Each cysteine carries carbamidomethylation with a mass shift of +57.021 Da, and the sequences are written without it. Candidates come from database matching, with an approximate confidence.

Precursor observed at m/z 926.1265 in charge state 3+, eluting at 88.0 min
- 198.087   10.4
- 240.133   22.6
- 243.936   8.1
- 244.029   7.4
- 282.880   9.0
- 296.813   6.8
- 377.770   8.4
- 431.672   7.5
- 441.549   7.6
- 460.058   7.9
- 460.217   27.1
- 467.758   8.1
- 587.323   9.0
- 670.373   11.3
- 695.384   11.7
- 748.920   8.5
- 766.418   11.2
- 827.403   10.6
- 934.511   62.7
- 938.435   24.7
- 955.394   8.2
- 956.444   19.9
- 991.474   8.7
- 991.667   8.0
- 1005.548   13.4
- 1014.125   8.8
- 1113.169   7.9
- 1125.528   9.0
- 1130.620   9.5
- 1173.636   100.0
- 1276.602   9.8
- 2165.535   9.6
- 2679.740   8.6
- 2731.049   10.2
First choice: EPSAPNFNVPAYQSTPAAPAAGPTPAPR [low]
Measured neutral mass: 2775.358 Da
Annotated peaks: int PAA = 240.133; int PAYQ = 460.217; y10++ = 467.758; y13++ = 587.323; y7 = 695.384; y8 = 766.418; y10 = 934.511; b9-H2O = 938.435; b9 = 956.444; y11 = 1005.548; y13 = 1173.636

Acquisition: Sampled organism(s): Sparus aurata. Sample conditions: material: skin mucus; treatment: hypoxia. Proteolytic enzyme: trypsin. Instrument: Q Exactive.